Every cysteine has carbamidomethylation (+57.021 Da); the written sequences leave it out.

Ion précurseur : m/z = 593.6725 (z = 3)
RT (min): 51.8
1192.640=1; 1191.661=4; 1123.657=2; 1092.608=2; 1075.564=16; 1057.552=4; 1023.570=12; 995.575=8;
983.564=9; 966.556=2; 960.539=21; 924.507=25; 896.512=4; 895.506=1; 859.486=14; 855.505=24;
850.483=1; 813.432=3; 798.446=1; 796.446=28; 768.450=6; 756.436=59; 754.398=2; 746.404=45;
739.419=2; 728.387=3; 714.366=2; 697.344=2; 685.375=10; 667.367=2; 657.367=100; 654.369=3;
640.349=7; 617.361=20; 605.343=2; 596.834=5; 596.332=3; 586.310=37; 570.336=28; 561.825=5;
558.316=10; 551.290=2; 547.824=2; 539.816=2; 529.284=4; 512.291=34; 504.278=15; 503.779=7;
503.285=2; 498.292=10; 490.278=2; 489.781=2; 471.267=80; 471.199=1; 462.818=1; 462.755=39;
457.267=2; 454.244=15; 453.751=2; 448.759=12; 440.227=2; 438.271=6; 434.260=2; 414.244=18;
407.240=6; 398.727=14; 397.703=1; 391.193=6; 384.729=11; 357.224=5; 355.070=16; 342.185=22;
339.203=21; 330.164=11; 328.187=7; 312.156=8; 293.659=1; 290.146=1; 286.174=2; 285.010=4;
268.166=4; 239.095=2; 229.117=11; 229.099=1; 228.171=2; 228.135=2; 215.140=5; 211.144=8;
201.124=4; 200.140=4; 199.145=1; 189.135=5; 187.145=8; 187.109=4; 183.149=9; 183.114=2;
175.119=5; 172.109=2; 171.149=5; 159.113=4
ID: GGR(me)GPFPLQVVSVGGPAR(me), probability 80%
Ion assignments:
- y7, 657.367
- y5, 471.267
- y8, 756.436
- b9^2, 462.755
- b6, 586.310
- b10^2, 512.291
- b8, 796.446
- y6, 570.336
- b9, 924.507
- y9, 855.505
- b4, 342.185
- internal PLQ, 339.203
- y4, 414.244
- y5-NH3, 454.244
- b8^2, 398.727
- b10, 1023.570
- a6, 558.316
- internal PL-CO, 183.149
- y10, 983.564
- a10, 995.575
- internal PL, 211.144
- b10-NH3^2, 503.779
- internal PLQV, 438.271
- a8, 768.450
- b11^2, 561.825
- b12-H2O^2+i, 596.834
- y3, 357.224
- y1, 189.135
- internal VV-CO, 171.149
- internal VVS-H2O, 268.166
- internal VS-CO, 159.113
- a9, 896.512
- internal QV-CO, 200.140
- internal VS, 187.109
- b12-H2O, 1191.661
- b12-H2O^2, 596.332
- b10-H2O^2, 503.285
- internal QV, 228.135
- y1-NH3, 172.109
- internal VVS, 286.174
- b9-H2O^2, 453.751
- b12^2, 605.343
- internal VV, 199.145
- b6^2, 293.659
- b12-NH3, 1192.640

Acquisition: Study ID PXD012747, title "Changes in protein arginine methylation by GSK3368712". Taxon: Homo sapiens. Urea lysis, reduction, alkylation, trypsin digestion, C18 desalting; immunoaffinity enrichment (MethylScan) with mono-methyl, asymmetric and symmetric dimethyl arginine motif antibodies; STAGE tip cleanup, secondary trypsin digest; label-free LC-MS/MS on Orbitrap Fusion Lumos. For digestion, trypsin was used. Ions fragmented via HCD.